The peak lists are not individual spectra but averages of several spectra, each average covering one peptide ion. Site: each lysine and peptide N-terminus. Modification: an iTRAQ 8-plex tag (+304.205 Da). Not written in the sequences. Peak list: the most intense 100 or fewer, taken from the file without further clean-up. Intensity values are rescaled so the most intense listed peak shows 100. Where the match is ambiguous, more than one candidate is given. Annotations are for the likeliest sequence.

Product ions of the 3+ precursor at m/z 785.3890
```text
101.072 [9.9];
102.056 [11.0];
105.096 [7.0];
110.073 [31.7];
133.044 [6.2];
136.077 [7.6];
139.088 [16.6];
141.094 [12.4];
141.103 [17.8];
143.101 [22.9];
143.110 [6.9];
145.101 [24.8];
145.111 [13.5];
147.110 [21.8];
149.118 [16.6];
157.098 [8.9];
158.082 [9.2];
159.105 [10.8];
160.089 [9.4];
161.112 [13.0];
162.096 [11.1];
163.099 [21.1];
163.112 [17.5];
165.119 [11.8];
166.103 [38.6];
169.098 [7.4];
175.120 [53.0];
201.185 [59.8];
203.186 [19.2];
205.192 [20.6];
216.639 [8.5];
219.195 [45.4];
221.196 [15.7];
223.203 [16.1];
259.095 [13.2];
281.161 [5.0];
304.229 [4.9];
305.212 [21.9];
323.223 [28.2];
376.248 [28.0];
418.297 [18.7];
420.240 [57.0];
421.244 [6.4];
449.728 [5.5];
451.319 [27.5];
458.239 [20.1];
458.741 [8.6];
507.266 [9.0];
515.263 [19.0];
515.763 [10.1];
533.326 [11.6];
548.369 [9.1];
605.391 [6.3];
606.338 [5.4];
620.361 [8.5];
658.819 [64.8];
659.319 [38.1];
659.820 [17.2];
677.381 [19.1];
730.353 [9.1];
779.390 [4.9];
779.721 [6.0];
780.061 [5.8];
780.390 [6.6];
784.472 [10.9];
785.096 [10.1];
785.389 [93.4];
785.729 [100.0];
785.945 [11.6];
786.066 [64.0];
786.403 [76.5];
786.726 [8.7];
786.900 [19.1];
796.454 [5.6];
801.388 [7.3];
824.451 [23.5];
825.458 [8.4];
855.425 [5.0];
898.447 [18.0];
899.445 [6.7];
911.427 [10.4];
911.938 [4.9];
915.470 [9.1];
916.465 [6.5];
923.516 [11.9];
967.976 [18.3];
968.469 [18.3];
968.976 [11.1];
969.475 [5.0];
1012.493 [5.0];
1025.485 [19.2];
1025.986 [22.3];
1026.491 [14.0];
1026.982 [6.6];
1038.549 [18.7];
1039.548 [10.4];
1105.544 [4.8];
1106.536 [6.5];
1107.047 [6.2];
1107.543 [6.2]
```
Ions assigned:
  175.120 y1
  216.639 y3(2+)
  281.161 y4(2+)
  915.470 y8
  458.239 y8(2+)
  515.263 y9(2+)
  658.819 y12(2+)
  911.427 y17(2+)
  967.976 y18(2+)
  420.240 b1
  533.326 b2
  620.361 b3
  677.381 b4
  824.451 b5
  923.516 b6
  1038.549 b7
  730.353 y6-NH3
  801.388 y7-NH3
  898.447 y8-NH3
  449.728 y8-NH3(2+)
  1012.493 y9-NH3
  796.454 a5
  779.390 precursor-H2O(3+)
  785.389 precursor(3+)
  102.056 immonium E
  305.212 intact tag
  421.244 b1 13C
  458.741 y8(2+) 13C
  515.763 y9(2+) 13C
  659.319 y12(2+) 13C
  659.820 y12(2+) 13C2
  779.721 precursor-H2O(3+) 13C
  780.061 precursor-H2O(3+) 13C2
  780.390 precursor-H2O(3+) 13C3
  785.729 precursor(3+) 13C
  786.066 precursor(3+) 13C2
  786.403 precursor(3+) 13C3
  825.458 b5 13C
  899.445 y8-NH3 13C
  911.938 y17(2+) 13C
  916.465 y8 13C
  968.469 y18(2+) 13C
  968.976 y18(2+) 13C2
  969.475 y18(2+) 13C3
  1039.548 b7 13C
Proposed peptides: {"DLSGFVDGTENPAGEETRR": 0.99}
PTMs: only the fixed ones
Formula: C91[13C]7H156N29[15N]O37
Bond coverage: 12 of 18
Protein: Dye-decolorizing peroxidase YfeX (yfeX, P76536)
Organism: Escherichia coli
Order not shown by the fragments: G8-E10, P12-E15, T17-R18

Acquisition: Taxonomy: Escherichia coli. Fragmentation was carried out by HCD.